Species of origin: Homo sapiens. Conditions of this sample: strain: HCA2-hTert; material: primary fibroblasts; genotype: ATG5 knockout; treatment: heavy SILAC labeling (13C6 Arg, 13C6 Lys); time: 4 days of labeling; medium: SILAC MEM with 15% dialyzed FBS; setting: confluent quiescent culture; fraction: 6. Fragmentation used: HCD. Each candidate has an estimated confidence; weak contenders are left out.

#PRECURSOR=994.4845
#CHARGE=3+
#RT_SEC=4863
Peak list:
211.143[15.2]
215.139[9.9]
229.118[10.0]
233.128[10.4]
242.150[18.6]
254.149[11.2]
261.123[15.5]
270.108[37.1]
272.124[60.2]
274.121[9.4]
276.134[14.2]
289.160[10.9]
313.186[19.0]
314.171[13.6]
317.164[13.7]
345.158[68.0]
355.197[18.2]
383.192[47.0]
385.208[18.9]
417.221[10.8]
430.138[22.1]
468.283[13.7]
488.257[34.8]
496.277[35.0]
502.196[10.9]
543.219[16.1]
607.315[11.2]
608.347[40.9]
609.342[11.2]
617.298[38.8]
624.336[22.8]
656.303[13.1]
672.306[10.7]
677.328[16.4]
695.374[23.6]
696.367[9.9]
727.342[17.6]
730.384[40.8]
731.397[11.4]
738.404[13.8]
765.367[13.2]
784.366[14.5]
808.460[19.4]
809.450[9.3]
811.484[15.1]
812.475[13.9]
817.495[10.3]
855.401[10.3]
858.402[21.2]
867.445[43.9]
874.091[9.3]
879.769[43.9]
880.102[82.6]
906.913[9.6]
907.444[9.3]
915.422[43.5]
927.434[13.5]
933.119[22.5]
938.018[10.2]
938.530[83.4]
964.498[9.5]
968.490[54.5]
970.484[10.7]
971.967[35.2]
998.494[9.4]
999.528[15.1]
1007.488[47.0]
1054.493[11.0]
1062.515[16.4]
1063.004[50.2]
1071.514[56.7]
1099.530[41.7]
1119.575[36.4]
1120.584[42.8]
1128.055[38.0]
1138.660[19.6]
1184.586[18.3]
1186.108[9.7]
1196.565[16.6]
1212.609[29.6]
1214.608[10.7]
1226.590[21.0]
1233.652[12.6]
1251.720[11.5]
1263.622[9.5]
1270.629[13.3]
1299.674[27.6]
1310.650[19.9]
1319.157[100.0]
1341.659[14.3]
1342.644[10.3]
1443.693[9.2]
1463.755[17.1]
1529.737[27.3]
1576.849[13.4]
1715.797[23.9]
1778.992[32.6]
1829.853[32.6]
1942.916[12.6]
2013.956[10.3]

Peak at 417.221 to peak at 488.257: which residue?
A residue mass of 71.037, that of alanine (A), matches the observed gap of 71.036.

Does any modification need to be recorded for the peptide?
Yes, list carbamidomethylation on C3.

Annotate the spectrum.
289.160 y2 | 417.221 y3 | 488.257 y4 | 617.298 y5 | 730.384 y6 | 867.445 y7 | 1099.530 y9 | 1212.609 y10 | 1341.659 y11 | 1529.737 y13 | 765.367 y13^2+ | 1715.797 y15 | 858.402 y15^2+ | 1829.853 y16 | 915.422 y16^2+ | 1942.916 y17 | 971.967 y17^2+ | 1007.488 y18^2+ | 1071.514 y19^2+ | 1128.055 y20^2+ | 1184.586 y21^2+ | 1270.629 y23^2+ | 1319.157 y24^2+ | 879.769 y24^3+ | 345.158 b3 | 727.342 b7 | 968.490 b9 | 2013.956 b19 | 906.913 y16-17^2+ | 998.494 y18-18^2+ | 1062.515 y19-18^2+ | 1063.004 y19-17^2+ | 1310.650 y24-17^2+ | 317.164 a3 | 229.118 int(DL) | 242.150 int(IQ) | 270.108 int(PGD) | 274.121 int(LC[Carbamidomethyl]) | 313.186 int(IQA) | 314.171 int(LEA) | 383.192 int(PGDL) | 430.138 int(C[Carbamidomethyl]PGD) | 496.277 int(PGDLI) | 624.336 int(PGDLIQ) | 880.102 y24^3+ isotope

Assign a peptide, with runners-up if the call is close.
1. ALC[Carbamidomethyl]PGDLIQAINGESTELMTHLEAQNR (99%)